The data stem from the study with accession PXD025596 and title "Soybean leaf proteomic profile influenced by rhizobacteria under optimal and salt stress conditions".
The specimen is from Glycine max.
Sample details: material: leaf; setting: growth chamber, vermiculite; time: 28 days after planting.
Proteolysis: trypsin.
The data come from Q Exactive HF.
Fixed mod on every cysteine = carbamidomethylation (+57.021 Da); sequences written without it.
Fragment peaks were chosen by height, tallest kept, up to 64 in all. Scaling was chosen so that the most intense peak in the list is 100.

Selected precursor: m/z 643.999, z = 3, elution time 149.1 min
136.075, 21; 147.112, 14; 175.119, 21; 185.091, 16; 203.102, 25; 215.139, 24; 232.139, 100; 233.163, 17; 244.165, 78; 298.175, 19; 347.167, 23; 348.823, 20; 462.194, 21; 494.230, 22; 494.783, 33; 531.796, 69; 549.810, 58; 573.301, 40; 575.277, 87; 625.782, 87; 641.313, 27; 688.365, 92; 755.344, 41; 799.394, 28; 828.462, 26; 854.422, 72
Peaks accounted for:
y1: 175.119
y2: 232.139
y3: 347.167
y4: 462.194
y5: 575.277
y6: 688.365
b5: 494.230
b6: 641.313
b7: 755.344
b8: 854.422
y7-NH3: 799.394
Interpretation: AHADVFNVFLQILDDGR
Assignment confidence: 0.99
Modified residues: none
Chemical formula: C87H132N24O26
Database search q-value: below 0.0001
Measured neutral mass: 1928.975 Da